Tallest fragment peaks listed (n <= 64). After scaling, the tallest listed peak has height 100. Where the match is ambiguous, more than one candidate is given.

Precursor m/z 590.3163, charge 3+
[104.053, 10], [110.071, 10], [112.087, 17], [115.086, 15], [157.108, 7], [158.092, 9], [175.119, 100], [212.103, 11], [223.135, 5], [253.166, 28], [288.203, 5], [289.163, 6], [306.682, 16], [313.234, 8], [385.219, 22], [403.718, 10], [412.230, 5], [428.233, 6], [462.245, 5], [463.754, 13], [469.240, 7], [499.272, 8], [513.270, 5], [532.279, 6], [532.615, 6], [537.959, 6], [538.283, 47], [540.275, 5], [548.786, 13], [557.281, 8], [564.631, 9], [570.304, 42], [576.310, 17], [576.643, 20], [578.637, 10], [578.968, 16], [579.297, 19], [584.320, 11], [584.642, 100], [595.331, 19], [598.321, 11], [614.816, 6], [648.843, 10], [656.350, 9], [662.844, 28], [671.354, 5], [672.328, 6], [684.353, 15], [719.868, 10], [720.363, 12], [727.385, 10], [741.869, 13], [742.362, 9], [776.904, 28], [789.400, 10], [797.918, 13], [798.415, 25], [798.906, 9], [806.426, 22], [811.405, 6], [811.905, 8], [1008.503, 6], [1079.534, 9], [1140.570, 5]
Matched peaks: no assignments
Possible identities: no reliable match
Neutral mass: 1767.927 Da

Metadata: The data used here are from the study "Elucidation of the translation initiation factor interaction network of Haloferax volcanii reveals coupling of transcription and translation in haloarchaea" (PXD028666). Sample: Haloferax volcanii. The study maps the protein-protein interaction network of archaeal translation initiation factors and RNA polymerase subunits in Haloferax volcanii. N-terminally His6-tagged baits were overproduced in deletion or wild-type strains, affinity isolated under high salt, and co-isolated proteins identified by LC-MS/MS, with DHFR-overproducing and empty-vector strains as negative controls, in three biological replicates. Protease used: trypsin. Recorded with HCD fragmentation (instrument: LTQ Orbitrap Velos).